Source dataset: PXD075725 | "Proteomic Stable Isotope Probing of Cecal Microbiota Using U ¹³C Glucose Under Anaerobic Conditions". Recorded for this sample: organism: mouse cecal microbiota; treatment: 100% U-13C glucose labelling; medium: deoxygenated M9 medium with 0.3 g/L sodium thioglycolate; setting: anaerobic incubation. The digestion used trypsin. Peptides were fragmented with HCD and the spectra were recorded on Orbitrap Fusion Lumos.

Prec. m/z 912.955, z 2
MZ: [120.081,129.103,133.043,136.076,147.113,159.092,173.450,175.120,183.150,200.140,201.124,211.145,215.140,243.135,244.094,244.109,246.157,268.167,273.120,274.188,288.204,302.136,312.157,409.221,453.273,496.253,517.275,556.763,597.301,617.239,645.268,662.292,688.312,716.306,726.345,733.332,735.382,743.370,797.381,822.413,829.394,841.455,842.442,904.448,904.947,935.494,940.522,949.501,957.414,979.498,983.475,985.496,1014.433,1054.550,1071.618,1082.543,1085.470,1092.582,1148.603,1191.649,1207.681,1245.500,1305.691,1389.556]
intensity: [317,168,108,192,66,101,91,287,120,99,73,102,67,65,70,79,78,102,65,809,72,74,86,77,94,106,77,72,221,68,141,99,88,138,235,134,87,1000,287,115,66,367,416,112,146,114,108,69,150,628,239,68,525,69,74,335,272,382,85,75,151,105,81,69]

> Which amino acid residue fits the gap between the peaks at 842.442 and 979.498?
The gap is 137.056, which matches histidine (H), residue mass 137.059.

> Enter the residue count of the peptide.
It contains 15 residues.

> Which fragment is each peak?
y1 175.120, y2 274.188, y4 517.275, y6 743.370, y7 842.442, y8 979.498, y9 1092.582, y10 1191.649, y11 1305.691, b2 244.109, b6 733.332, b8 983.475, b9 1082.543, y6-NH3 726.345, b5-NH3 617.239, b6-NH3 716.306, b7-NH3 829.394, a9 1054.550, parent-NH3^2+ 904.448, int EN 244.094, immonium F 120.081, immonium W 159.092, parent-NH3^2+ M+1 904.947

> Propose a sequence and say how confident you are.
1) WGFENVIHVPEQDVR | very strong, 99%
Probable second peptide in the scan: GSQFNQPLLEFSGSC[Carbamidomethyl]AGC[Carbamidomethyl]AETSYAR [z=3] - y2 246.157, b3 273.120, y3 409.221, y4 496.253, y5 597.301, b6 662.292, y7 797.381, y8 957.414, y9 1014.433, y10 1085.470, y11 1245.500, y13 1389.556